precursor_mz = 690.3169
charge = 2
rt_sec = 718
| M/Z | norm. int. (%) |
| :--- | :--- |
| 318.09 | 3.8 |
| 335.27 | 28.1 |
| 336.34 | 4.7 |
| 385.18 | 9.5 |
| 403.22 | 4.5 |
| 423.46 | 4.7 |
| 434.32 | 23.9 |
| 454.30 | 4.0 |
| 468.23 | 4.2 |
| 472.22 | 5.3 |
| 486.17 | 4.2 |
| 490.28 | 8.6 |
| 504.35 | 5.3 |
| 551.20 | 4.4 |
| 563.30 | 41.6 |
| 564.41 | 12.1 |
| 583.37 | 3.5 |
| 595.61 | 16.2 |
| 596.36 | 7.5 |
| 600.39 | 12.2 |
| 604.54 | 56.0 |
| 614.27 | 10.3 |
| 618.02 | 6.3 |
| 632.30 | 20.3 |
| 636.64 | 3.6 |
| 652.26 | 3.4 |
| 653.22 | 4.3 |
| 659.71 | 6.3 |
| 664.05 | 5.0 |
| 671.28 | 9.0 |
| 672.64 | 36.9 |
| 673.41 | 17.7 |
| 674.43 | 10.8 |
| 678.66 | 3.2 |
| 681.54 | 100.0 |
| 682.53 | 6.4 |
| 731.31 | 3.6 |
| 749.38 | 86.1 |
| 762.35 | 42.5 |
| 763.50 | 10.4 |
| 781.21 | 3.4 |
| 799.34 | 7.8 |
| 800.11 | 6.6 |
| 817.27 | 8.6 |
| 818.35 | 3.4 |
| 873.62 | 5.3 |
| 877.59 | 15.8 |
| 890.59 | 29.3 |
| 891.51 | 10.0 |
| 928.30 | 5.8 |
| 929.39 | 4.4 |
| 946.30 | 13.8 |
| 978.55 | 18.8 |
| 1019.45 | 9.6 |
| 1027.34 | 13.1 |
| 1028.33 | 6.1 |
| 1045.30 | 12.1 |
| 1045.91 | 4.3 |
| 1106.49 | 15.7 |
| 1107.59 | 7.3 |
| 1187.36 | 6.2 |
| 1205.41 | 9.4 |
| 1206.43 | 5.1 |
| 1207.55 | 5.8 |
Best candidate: TATSEQAQEVC[Carbamidomethyl]R
Conf.: 0.99
Alternative assignments: n/a
Modified residues: carbamidomethylation on C11 | Elemental formula: C53H90N18O23S | Precursor mass error: +3.3 ppm | Matched intensity: 59% | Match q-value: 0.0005 | From protein: Triosephosphate isomerase (tpiA, A0A136WDD2) | Protein positions: 176-187 | Protein's organism: Anaerotignum neopropionicum
Peaks accounted for:
318.09,y2-17
335.27,y2
434.32,y3
472.22,b5-18
490.28,b5
563.30,y4
564.41,y4 13C
600.39,b6-18
604.54,y10^2+
671.28,b7-18
681.54,p-18^2+
762.35,y6
763.50,y6 13C
799.34,b8-18
817.27,b8
818.35,b8 13C
890.59,y7
891.51,y7 13C
928.30,b9-18
946.30,b9
1019.45,y8
1027.34,b10-18
1045.30,b10
1106.49,y9
1107.59,y9 13C
1187.36,b11-18
1205.41,b11
1206.43,b11 13C
1207.55,y10

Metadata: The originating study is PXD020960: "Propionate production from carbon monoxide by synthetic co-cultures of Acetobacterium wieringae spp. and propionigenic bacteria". The study covers Acetobacterium wieringae and Anaerotignum neopropionicum DSM 3847. Digestion enzyme: trypsin. The fragmentation method was CID, and the measurements were made on LTQ Orbitrap. Fragments were measured at unit resolution, so match them within 0.5 m/z.